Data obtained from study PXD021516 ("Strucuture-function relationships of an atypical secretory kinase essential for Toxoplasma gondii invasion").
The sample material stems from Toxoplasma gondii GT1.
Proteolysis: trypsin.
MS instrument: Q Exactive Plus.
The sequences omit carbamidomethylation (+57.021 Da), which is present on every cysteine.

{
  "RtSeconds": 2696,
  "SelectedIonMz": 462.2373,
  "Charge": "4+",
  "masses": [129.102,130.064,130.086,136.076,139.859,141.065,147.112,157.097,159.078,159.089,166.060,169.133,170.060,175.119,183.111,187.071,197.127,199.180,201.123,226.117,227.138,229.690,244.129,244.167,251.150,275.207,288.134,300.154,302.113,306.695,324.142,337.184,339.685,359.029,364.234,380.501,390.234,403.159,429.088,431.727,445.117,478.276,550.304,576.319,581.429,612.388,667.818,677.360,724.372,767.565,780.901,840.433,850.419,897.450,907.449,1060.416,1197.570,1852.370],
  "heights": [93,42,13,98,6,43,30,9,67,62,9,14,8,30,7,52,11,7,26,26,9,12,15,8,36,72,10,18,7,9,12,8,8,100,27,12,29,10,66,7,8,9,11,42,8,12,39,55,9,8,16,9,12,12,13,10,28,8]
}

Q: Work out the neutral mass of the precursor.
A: 1844.920 Da, calculated as (m/z − 1.00728) × 4.

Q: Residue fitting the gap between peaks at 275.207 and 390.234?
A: Observed difference: 115.027. Matching residue: aspartate (D). Residue mass: 115.027.

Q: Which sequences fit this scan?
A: VGELLHWNGYTWDKK
Confidence in the match: 0.99

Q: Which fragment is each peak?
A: [(129.102, "a2"), (130.086, "y1-NH3"), (136.076, "imm(Y)"), (147.112, "y1"), (157.097, "b2"), (159.078, "int. GE-CO"), (159.089, "imm(W)"), (187.071, "int. GE"), (244.129, "int. DK"), (251.150, "int. LH"), (275.207, "y2"), (288.134, "int. TW"), (300.154, "int. GEL"), (302.113, "int. WD"), (364.234, "int. LLH"), (390.234, "y3"), (403.159, "int. TWD"), (576.319, "y4"), (667.818, "y10++"), (677.360, "y5"), (724.372, "y11++"), (780.901, "y12++"), (840.433, "y6"), (850.419, "b14++"), (897.450, "y7"), (1197.570, "y9")]

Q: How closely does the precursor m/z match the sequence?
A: The calculated m/z equals 462.2375; accordingly, the error equals -0.5 ppm.

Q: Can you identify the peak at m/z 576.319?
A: m/z 576.319: y4, the last 4 residues (WDKK), charge 1+.